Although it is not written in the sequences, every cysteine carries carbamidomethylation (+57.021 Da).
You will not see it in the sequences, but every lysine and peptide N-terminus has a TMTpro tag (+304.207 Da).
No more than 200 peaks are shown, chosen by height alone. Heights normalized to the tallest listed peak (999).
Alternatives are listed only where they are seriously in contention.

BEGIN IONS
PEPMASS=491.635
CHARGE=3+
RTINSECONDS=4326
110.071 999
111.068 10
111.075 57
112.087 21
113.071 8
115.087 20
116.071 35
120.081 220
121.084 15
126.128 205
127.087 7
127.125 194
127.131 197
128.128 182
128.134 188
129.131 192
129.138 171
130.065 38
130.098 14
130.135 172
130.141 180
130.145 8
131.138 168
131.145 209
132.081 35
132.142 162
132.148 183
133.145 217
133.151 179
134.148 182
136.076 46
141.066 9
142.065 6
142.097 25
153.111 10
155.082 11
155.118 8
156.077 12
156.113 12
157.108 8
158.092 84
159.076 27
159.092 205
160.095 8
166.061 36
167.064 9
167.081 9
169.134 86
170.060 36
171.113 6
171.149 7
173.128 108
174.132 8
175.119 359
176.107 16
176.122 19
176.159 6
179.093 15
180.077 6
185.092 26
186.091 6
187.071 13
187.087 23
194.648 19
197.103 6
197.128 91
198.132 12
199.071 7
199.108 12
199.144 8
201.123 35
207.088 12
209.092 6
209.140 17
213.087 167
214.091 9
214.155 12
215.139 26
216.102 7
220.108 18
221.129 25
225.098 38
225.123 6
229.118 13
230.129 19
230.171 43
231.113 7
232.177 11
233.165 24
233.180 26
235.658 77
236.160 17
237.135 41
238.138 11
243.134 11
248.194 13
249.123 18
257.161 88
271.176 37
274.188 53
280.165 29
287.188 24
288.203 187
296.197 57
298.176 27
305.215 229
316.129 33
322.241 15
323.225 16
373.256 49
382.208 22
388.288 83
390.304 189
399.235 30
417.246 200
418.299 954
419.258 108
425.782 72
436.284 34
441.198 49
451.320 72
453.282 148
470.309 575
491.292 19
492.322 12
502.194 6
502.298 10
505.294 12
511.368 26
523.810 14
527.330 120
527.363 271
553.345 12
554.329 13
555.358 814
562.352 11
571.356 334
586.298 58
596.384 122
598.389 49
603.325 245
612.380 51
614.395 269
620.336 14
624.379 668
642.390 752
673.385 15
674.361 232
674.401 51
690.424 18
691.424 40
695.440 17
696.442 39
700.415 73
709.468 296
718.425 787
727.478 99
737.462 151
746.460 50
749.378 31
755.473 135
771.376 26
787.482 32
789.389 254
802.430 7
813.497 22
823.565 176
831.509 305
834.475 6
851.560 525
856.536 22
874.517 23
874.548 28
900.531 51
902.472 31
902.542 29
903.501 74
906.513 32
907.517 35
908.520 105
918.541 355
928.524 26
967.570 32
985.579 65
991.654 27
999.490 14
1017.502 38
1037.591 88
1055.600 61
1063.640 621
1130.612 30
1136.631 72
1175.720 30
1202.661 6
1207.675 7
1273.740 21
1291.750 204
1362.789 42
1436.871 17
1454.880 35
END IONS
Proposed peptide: LHSLFTPVVR (prob. 0.99)
Modified residues: only the fixed ones
Formula: C63[13C]7H114N16[15N]2O16
Calculated mass: 1471.8836 Da
Intensity explained: 67%
Bonds covered: 9 of 9
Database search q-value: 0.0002
Annotation:
mz,ion
110.071,immonium H
418.299,b1
555.358,b2
718.425,y6
642.390,b3
624.379,b3-H2O
470.309,y4
175.119,y1
918.541,y8
571.356,y5
831.509,y7
527.363,a2
614.395,a3
305.215,cleaved tag
120.081,immonium F
133.145,reporter
131.145,reporter
126.128,reporter
127.131,reporter
127.125,reporter
129.131,reporter
390.304,a1
128.134,reporter
132.148,reporter
128.128,reporter
134.148,reporter
130.141,reporter
133.151,reporter
130.135,reporter
129.138,reporter
131.138,reporter
132.142,reporter
737.462,b4-H2O
453.282,y4-NH3
755.473,b4
173.128,int(SL-CO)
727.478,a4
197.128,int(PV)
1037.591,y9-H2O
257.161,y2-NH3
169.134,int(PV-CO)
158.092,y1-NH3
235.658,y4++
700.415,y6-H2O
985.579,b6-H2O
1055.600,y9
111.075,immonium H isotope
296.197,int(PVV)
274.188,y2
900.531,y8-H2O
373.256,y3
225.098,int(HS)
201.123,int(SL)
902.542,b5
280.165,int(TPV-H2O)
874.548,a5
298.176,int(TPV)
221.129,int(FT-CO)
813.497,y7-H2O
112.087,immonium R-NH3
176.122,y1 isotope
249.123,int(FT)
236.160,y4++ isotope
121.084,immonium F isotope
554.329,y5-NH3
207.088,int(HS-H2O)
553.345,y5-H2O
198.132,int(PV) isotope
199.108,int(TP)
502.298,b6++
157.108,y1-H2O
174.132,int(SL-CO) isotope
130.145,reporter
199.144,int(VV)
171.149,int(VV-CO)
231.113,int(FT-H2O)
197.103,int(HS-CO)
171.113,int(TP-CO)

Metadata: Sampled organism(s): Rattus norvegicus. Sample details: material: hippocampus; time: young adult (8 weeks old at start); tmt mix: ethanol gavage and water gavage rats; fraction: 2. Enzyme: trypsin. Instrument | Q Exactive HF.